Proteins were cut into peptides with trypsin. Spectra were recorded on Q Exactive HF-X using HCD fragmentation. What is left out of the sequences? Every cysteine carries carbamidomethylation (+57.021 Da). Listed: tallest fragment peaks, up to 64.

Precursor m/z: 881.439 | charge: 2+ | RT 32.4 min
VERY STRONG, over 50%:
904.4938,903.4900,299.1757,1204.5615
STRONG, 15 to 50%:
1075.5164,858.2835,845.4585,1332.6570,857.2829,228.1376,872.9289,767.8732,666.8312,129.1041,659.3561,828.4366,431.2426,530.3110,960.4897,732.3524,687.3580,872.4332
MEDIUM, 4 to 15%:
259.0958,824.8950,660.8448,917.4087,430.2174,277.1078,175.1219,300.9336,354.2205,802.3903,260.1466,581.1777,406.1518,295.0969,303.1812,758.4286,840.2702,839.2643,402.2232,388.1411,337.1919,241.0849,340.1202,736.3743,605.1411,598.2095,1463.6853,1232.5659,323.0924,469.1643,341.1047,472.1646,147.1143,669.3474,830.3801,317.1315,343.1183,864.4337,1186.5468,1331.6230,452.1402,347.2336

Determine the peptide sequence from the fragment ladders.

Since the precursor at m/z 881.439 has charge 2+, its neutral mass is 1760.863 Da.

y series | from C-terminus | start H2O + H+ (19.018):
y1 175.1219: +156.1041 = R
y2 303.1812: +128.0593 = Q
y3 431.2426: +128.0614 = Q
y4 530.3110: +99.0684 = V
y5 659.3561: +129.0451 = E
y6 758.4286: +99.0725 = V
y7 845.4585: +87.0299 = S
y8 960.4897: +115.0312 = D
y9 1075.5164: +115.0267 = D
y10 1204.5615: +129.0451 = E
y11 1332.6570: +128.0955 = K
From the end of the y ladder to the whole peptide (MH+): 429.21 = an unresolved gap

Starting from a proton (1.007), the b series reads from the N-terminus:
b2 228.1376: +227.1303 = possibly A + R, or L/I + N, or Q + V (order not shown)
b3 299.1757: +71.0381 = A
b4 430.2174: +131.0417 = M
b6 687.3580: +257.1406 = possibly E + K, or R + T (order not shown)
b7 802.3903: +115.0323 = D
b8 917.4087: +115.0184 = D
b(n) 1232.5659: +315.1572 = an unresolved gap
b(n) 1331.6230: +99.0571 = V
From the last b ion to the whole peptide (MH+, less water): 412.24 = an unresolved gap

These steps get as far as [227.1303]AMKEDDSVEVQQR, leaving the gaps open.

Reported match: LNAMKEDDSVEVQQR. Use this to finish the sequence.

227.1303: LN, 227.127 by calculation
Its calculated mass is 1760.836 Da, and the precursor gives 1760.863.

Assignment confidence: 0.99
Marked peaks:
175.1219: y1
228.1376: b2
260.1466: MK internal
299.1757: b3
303.1812: y2
317.1315: NAM internal
402.2232: a4
430.2174: b4
431.2426: y3
530.3110: y4
659.3561: y5
666.8312: y11 2+
669.3474: b6-H2O
687.3580: b6
732.3524: y12 2+
758.4286: y6
767.8732: y13 2+
802.3903: b7
824.8950: y14 2+
828.4366: y7-NH3
845.4585: y7
872.4332: prec-H2O 2+
872.9289: prec-NH3 2+
917.4087: b8
960.4897: y8
1075.5164: y9
1186.5468: y10-H2O
1204.5615: y10
1232.5659: b11
1331.6230: b12
1332.6570: y11